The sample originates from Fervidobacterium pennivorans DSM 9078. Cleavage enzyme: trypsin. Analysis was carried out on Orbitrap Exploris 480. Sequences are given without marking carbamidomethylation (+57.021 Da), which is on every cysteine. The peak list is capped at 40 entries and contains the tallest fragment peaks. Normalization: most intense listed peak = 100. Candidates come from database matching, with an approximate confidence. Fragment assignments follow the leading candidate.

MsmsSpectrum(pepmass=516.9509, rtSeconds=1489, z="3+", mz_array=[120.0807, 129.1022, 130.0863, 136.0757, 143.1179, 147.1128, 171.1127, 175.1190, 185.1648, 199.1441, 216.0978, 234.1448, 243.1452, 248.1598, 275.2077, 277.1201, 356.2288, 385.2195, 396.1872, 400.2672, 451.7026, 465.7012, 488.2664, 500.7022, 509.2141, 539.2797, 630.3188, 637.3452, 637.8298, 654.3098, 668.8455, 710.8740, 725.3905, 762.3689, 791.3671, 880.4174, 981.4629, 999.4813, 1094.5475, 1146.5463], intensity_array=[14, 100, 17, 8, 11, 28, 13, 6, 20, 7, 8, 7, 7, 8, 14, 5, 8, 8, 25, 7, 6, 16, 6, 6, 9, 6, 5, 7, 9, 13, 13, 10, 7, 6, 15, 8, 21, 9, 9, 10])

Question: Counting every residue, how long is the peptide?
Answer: Its length is 14 residues.

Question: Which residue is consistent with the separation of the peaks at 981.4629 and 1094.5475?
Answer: The step is 113.0846; leucine or isoleucine (L/I) has residue mass 113.0841 and matches it.

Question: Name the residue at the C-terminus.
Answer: Arginine (R)

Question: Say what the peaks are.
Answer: 175.1190 y1 +R, 400.2672 y3 +KP, 630.3188 y5 +DD, 880.4174 y7 +SY, 981.4629 y8 +T, 1094.5475 y9 +I, 668.8455 y12(2+) +GGK, 725.3905 y13(2+) +L, 185.1648 a2, 243.1452 internal GGK, 356.2288 internal LGGK, 136.0757 immonium Y

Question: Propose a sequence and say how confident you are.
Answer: {"VLGGKITSYDDKPR": "99%"}

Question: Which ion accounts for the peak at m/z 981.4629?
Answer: The identity of the m/z 981.4629 peak is y8: the last 8 residues (TSYDDKPR), charge 1+.